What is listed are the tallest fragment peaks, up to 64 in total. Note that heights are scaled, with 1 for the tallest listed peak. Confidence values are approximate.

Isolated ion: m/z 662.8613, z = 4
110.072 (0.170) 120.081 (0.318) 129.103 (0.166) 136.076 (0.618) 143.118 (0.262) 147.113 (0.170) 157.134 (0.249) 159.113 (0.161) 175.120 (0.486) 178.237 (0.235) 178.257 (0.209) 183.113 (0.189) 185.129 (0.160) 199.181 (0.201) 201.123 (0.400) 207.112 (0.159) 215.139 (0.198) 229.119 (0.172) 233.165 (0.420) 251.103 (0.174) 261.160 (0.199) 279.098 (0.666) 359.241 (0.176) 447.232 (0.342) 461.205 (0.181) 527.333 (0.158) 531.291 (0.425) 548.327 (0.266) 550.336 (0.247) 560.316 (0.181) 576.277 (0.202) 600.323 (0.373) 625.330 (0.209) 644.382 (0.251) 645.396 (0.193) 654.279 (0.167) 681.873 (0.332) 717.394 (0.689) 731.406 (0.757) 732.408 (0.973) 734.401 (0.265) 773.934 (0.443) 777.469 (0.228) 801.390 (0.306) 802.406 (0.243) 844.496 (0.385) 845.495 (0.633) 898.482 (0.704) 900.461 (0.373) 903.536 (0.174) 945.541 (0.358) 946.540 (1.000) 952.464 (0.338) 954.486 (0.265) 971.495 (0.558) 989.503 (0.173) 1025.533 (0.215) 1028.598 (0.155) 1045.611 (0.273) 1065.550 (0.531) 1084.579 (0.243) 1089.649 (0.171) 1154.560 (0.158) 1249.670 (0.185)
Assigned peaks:
y1 +R 175.120
y4 +YLV 550.336
y6 +NI 777.469
y10(2+) 625.330
y11(2+) +L 681.873
y12(2+) +A 717.394
y13(2+) +I 773.934
y20(3+) 731.406
b2 +EV 229.119
b10 989.503
b5-H2O 576.277
b8-H2O 801.390
b9-H2O 900.461
b10-H2O 971.495
b11-H2O 1084.579
a2 201.123
immonium H 110.072
immonium Y 136.076
Top hit: EVVEHPGAVAIIALDNDKNIYLVR
ID confidence: high, 90%
Modified residues: none | Monoisotopic mass: 2647.4334 Da | Precursor mass error: -6.5 ppm | Intensity explained: 32% | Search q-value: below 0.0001

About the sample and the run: The biological source of the sample is Moorella thermoacetica ATCC 39073. Conditions of this sample: strain: ATCC 39073. Digestion of the proteins employed trypsin. The mass spectrometer used was Orbitrap Fusion Lumos, with HCD as the fragmentation method.